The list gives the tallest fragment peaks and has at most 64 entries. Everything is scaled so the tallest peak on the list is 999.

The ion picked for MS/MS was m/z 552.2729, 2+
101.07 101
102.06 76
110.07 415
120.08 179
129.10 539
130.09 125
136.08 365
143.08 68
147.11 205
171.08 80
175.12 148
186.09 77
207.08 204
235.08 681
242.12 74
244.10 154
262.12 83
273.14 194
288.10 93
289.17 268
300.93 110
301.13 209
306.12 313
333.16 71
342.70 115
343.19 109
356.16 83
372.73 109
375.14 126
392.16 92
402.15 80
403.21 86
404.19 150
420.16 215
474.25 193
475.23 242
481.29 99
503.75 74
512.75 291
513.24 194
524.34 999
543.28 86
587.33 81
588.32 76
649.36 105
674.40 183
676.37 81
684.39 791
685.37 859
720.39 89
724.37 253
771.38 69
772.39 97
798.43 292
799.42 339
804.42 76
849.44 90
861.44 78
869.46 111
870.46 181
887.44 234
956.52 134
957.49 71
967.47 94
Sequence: M(ox)SANPIANGGR, probability 0.99
Monoisotopic mass: 1102.5189 Da; Precursor mass error: +11.1 ppm; Bond coverage: 8 of 10
Peak labels:
101.07 101 ?
102.06 76 ?
110.07 415 ?
120.08 179 ?
129.10 539 ?
130.09 125 ?
136.08 365 ?
143.08 68 ?
147.11 205 ?
171.08 80 b2-CH4SO
175.12 148 y1
186.09 77 ?
207.08 204 a2
235.08 681 b2
242.12 74 b3-CH4SO
244.10 154 ?
262.12 83 ?
273.14 194 ?
288.10 93 b3-H2O
289.17 268 y3
300.93 110 ?
301.13 209 ?
306.12 313 b3
333.16 71 ?
342.70 115 y7^2+
343.19 109 ?
356.16 83 b4-CH4SO
372.73 109 ?
375.14 126 ?
392.16 92 a4
402.15 80 b4-H2O
403.21 86 y4
404.19 150 ?
420.16 215 b4
474.25 193 y5
475.23 242 ?
481.29 99 ?
503.75 74 ?
512.75 291 ?
513.24 194 ?
524.34 999 ?
543.28 86 ?
587.33 81 y6
588.32 76 ?
649.36 105 ?
674.40 183 ?
676.37 81 ?
684.39 791 y7
685.37 859 ?
720.39 89 ?
724.37 253 ?
771.38 69 ?
772.39 97 ?
798.43 292 y8
799.42 339 ?
804.42 76 ?
849.44 90 ?
861.44 78 ?
869.46 111 y9
870.46 181 ?
887.44 234 ?
956.52 134 ?
957.49 71 ?
967.47 94 ?

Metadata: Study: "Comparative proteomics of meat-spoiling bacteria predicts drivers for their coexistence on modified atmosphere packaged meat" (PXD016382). Sample conditions: material: bacterial cells; medium: meat simulation medium; time: exponential growth phase. Enzymatic digestion was performed using trypsin. The spectra come from Q Exactive HF-X, and fragmentation was by HCD.